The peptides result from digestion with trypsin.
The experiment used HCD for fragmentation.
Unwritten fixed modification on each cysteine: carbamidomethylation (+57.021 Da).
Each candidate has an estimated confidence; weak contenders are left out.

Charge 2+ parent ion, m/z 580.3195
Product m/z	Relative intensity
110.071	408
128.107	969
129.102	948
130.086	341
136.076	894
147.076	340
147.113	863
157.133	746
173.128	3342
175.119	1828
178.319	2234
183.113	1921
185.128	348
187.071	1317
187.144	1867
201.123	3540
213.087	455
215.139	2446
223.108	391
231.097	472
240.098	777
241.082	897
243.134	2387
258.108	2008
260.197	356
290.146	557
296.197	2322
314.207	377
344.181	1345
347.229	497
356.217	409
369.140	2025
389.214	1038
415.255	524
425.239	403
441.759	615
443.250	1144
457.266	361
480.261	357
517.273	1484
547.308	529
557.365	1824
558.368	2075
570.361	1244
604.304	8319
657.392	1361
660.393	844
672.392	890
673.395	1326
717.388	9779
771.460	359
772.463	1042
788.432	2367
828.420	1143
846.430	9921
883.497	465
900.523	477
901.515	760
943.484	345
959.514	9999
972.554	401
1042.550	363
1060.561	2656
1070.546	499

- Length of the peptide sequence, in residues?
  10 residues long.

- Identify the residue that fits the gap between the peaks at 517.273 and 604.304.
  The step is 87.031; serine (S) has residue mass 87.032 and matches it.

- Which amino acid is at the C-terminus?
  That is arginine (R).

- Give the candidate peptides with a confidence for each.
  VTLELSQVDR (99%)

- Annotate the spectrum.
    175.12 y1 +R
  290.15 y2 +D
  389.21 y3 +V
  517.27 y4 +Q
  604.30 y5 +S
  717.39 y6 +L
  846.43 y7 +E
  959.51 y8 +L
  480.26 y8^2
  1060.56 y9 +T
  201.12 b2 +VT
  314.21 b3 +L
  443.25 b4 +E
  828.42 y7-18
  1042.55 y9-18
  183.11 b2-18
  296.20 b3-18
  425.24 b4-18
  173.13 a2
  415.26 a4
  187.14 int(TL-28)
  215.14 int(TL)
  243.13 int(LE)
  344.18 int(TLE)
  356.22 int(LEL)
  457.27 int(TLEL)